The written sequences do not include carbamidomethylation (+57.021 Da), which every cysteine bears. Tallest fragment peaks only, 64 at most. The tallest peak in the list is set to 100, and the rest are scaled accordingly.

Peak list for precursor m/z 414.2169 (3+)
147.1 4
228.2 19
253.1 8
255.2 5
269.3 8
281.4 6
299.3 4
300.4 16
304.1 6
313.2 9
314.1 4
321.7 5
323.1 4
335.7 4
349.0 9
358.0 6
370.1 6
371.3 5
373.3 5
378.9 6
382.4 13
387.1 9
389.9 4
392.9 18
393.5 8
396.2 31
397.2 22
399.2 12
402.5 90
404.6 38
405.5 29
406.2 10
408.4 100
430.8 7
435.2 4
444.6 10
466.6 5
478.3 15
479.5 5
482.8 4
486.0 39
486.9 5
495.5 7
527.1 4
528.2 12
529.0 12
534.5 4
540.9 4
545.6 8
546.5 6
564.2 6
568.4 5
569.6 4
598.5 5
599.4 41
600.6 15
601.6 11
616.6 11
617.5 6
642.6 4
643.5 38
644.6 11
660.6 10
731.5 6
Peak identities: 147.1 [y(1) +K], 444.6 [y(4) +ALL], 545.6 [y(5) +T], 616.6 [y(6) +A], 382.4 [y(7)^2 +M[Oxidation]], 253.1 [b(2) +DH], 478.3 [b(5) +PGA], 313.2 [b(6)^2 +M[Oxidation]], 349.0 [b(7)^2 +A], 399.2 [b(8)^2 +T], 486.0 [y(10)-H2O^2], 408.4 [parent-H2O^3], 479.5 [b(5) isotope], 617.5 [y(6) isotope]
Peptide candidates:
#1 DHPGAM[Oxidation]ATALLK (confidence 98%)
Mods: oxidation on M6 | Matched intensity: 29% | Protein's organism: Selaginella moellendorffii | Measured neutral mass: 1239.629 Da | Order taken from the database: D1-H2, P3-A5, A9-L11

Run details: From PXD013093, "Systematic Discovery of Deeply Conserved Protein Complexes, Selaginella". Sampled organism(s): Selaginella moellendorffii. Experimental condition: run type: fraction series; material: green tissue; extract: native protein extract, size exclusion chromatography; fraction: SEC fraction 33. The peptides result from digestion with trypsin. Run on Orbitrap Fusion Lumos. Fragments were measured at unit resolution, so match them within 0.5 m/z.